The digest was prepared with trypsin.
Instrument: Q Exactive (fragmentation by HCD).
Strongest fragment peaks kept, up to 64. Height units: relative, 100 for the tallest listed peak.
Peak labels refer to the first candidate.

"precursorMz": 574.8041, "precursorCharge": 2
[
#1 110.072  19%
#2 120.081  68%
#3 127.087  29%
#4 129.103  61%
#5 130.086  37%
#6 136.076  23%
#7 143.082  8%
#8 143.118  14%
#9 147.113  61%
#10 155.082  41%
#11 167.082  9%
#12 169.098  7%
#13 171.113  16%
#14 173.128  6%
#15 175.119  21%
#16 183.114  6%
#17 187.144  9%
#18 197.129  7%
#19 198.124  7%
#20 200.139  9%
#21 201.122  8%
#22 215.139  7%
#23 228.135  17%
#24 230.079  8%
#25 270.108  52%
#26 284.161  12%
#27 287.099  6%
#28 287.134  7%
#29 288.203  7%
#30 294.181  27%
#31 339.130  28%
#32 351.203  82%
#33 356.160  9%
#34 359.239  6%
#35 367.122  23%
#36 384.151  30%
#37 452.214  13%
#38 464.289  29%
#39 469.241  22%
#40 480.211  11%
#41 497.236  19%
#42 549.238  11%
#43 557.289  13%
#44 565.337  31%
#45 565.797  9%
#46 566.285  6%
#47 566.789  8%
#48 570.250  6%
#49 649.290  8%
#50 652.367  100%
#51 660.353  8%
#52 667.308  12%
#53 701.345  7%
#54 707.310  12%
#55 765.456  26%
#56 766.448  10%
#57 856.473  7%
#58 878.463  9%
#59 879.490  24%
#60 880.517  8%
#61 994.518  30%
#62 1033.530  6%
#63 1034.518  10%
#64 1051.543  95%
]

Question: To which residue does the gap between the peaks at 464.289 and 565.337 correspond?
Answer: Difference 101.048, in line with threonine (T) (residue mass 101.048).

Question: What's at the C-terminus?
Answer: The residue is lysine (K).

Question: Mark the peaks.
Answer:
147.113: y1
294.181: y2
351.203: y3
464.289: y4
565.337: y5
652.367: y6
765.456: y7
879.490: y8
994.518: y9
1051.543: y10
155.082: b2
270.108: b3
384.151: b4
497.236: b5
129.103: y1-H2O
130.086: y1-NH3
1033.530: y10-H2O
1034.518: y10-NH3
367.122: b4-NH3
480.211: b5-NH3
667.308: b7-H2O
127.087: a2
356.160: a4
469.241: a5
565.797: parent-H2O(2+)
566.285: parent-NH3(2+)
143.118: int(IG-CO)
171.113: int(IG)
173.128: int(LS-CO)
183.114: int(LS-H2O)
187.144: int(TI-CO)
197.129: int(TI-H2O)
200.139: int(NL-CO)
201.122: int(LS)
215.139: int(TI)
228.135: int(NL)
230.079: int(DN)
287.099: int(GDN)
120.081: imm. F
566.789: parent-NH3(2+)+i

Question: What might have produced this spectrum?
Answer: PGDNLSTIGFK
Confidence: 99%

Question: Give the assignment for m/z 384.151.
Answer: The peak at m/z 384.151 is b4: the first 4 residues (PGDN), charge 1+.

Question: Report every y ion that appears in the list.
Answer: y1, y2, y3, y4, y5, y6, y7, y8, y9 and y10.